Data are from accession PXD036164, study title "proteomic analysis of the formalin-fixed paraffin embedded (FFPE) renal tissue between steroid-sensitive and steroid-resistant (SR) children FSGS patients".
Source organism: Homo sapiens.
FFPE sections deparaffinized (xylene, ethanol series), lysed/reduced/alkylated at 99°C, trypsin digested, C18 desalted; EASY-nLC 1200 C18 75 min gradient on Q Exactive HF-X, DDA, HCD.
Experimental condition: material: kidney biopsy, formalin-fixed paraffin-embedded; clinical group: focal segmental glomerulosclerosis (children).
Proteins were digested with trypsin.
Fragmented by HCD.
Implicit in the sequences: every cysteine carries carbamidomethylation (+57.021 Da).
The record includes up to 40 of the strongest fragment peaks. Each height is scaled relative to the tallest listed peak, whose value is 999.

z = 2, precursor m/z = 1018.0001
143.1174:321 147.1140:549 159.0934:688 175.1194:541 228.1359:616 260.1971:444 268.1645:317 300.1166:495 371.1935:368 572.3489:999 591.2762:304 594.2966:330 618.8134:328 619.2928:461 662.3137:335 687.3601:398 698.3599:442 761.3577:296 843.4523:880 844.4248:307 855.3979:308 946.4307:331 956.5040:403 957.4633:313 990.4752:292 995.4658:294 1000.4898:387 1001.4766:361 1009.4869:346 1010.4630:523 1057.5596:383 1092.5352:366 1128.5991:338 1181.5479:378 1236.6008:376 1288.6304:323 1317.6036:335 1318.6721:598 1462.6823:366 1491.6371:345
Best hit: SPDVGYVHDVNCFWVIK, probability 0.90
Modified residues: only the fixed ones
Theoretical neutral mass: 2033.9669 Da
Bond coverage: 4 of 16
Observed mass: 2033.986 Da
Identified fragments:
159.0934,immonium W
147.1140,y1
300.1166,b3
260.1971,y2
1009.4869,precursor-NH3++
855.3979,b8